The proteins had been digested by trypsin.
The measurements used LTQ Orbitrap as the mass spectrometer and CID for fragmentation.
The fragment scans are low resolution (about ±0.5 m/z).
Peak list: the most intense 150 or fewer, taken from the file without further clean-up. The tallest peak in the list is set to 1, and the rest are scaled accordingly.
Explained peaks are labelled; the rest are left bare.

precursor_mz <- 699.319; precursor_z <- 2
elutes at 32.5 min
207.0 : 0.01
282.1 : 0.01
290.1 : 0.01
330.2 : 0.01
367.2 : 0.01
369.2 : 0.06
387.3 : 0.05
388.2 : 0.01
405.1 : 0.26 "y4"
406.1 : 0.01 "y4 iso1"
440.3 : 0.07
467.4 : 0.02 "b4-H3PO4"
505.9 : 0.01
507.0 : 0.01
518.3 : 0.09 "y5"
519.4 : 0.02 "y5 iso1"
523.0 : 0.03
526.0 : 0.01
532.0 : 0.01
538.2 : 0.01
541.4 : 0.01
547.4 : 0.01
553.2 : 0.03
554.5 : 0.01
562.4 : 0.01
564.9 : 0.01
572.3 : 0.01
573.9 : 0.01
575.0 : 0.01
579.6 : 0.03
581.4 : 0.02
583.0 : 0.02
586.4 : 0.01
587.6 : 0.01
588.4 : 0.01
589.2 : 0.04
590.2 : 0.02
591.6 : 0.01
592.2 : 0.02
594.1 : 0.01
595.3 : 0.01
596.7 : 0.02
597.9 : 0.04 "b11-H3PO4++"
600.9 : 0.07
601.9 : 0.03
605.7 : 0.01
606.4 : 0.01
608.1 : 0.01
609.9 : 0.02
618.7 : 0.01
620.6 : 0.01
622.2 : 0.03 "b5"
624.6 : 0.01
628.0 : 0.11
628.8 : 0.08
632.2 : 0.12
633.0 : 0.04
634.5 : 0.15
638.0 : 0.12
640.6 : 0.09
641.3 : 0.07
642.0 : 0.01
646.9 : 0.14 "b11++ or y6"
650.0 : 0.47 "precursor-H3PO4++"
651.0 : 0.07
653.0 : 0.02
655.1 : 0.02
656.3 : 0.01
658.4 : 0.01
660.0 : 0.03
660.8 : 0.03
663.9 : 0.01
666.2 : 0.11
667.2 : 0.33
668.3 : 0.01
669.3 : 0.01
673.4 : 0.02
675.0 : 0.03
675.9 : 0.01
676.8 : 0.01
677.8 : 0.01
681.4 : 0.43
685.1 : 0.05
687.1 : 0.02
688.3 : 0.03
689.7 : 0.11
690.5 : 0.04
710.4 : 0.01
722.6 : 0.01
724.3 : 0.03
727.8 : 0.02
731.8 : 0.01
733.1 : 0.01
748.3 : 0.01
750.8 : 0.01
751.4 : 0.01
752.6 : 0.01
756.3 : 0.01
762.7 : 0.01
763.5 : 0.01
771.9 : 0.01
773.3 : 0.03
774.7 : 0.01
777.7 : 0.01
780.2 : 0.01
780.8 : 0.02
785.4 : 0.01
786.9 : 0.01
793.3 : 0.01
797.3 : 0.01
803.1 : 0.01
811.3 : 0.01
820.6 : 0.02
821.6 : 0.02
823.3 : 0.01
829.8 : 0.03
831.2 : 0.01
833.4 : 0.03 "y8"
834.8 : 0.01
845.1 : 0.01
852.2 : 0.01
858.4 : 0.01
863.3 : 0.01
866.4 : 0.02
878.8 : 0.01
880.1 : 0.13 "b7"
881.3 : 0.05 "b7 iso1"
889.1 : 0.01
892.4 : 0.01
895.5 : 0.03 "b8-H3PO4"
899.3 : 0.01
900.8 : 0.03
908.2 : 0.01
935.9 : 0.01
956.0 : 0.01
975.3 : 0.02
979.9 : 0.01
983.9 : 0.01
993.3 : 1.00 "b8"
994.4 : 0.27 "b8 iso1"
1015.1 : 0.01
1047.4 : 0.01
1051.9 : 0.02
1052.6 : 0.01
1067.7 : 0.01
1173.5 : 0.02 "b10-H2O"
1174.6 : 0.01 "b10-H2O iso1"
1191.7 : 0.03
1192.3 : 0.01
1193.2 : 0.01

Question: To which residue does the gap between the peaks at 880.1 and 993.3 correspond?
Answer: The spacing comes out at 113.2. That corresponds to leucine or isoleucine (L/I), residue mass 113.1.

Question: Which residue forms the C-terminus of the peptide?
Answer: Serine (S)

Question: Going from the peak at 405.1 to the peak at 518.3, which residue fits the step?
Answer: The two peaks differ by 113.2; this matches leucine or isoleucine (L/I), residue mass 113.1.

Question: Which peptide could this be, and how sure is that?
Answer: LRQS[Phospho]GEELPTTS (99%)

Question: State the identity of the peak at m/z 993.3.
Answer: It is b8 at m/z 993.3: the first 8 residues (LRQSGEEL), charge 1+.

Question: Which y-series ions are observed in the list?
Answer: y4, y5 and y8.